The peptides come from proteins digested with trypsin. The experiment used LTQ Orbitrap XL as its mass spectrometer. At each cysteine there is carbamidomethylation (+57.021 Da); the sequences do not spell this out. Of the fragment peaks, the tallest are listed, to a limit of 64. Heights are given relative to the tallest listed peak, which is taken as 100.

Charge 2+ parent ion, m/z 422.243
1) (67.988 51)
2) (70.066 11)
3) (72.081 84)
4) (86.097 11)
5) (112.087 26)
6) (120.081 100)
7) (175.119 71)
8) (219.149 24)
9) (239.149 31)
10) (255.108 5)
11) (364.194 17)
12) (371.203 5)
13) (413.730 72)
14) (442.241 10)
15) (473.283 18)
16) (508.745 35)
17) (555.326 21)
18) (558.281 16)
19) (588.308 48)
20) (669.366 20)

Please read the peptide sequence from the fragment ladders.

From precursor m/z 422.243 and charge 2+, the neutral mass comes to 842.471 Da.

y fragments, read from the C-terminus, starting with one water and one proton (19.018):
y1 175.119: +156.101 = R
y ion 473.283: +298.164 = a gap, not read here
y ion 588.308: +115.025 = D
End of the y ladder to MH+: 255.17 = a mass that would fit R + V

b ions, from the N-terminus, starting at a proton (1.007):
b ion 371.203: +370.196 = a gap, not read here
b ion 442.241: +71.038 = A
b ion 555.326: +113.085 = L/I
b ion 669.366: +114.040 = N
From the final b ion to the whole peptide (MH+ minus water): 156.10 = R

Combined: <255.17>DALNR. These steps give only the mass of each gap. I and L are not distinguished.

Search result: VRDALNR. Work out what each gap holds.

VR weighs 255.170, for the gap of 255.17.
Peptide mass: 842.472 Da (calculated).

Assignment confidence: 0.85
Other possibilities: VRDAINR, 0.10
Assignments under the best match:
  175.119 y1
  473.283 y4
  588.308 y5
  371.203 b3
  442.241 b4
  555.326 b5
  669.366 b6
  364.194 y6-NH3++
  239.149 b2-NH3
  413.730 prec-NH3++
  72.081 Imm-V
  86.097 Imm-L/I
  112.087 Imm-R-NH3